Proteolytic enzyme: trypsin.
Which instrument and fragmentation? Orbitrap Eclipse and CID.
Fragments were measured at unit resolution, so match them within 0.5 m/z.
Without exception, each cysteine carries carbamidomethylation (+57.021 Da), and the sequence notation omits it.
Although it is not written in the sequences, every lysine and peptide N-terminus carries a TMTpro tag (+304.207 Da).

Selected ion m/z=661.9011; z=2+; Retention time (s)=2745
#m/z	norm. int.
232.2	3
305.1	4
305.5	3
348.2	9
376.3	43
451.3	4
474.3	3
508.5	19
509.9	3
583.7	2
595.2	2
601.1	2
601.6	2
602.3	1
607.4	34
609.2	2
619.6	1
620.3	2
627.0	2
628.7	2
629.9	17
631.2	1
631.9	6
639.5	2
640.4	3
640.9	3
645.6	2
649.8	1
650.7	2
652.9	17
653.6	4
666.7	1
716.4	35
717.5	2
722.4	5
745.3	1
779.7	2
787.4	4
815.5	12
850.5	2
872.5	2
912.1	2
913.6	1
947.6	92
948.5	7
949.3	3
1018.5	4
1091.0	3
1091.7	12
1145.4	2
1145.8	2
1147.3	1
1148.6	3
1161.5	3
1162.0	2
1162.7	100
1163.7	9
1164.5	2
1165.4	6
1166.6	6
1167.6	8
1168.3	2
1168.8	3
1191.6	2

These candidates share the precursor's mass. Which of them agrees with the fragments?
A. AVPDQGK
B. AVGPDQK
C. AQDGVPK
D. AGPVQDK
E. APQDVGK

Option E, APQDVGK.

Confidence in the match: very high
Peak labels:
348.2	a1
376.3	b1
451.3	y1
474.3	y6²⁺
508.5	y2
607.4	y3
652.9	precursor-H2O²⁺
716.4	b4
717.5	b4 13C
722.4	y4
815.5	b5
850.5	y5
872.5	b6
947.6	y6
948.5	y6 13C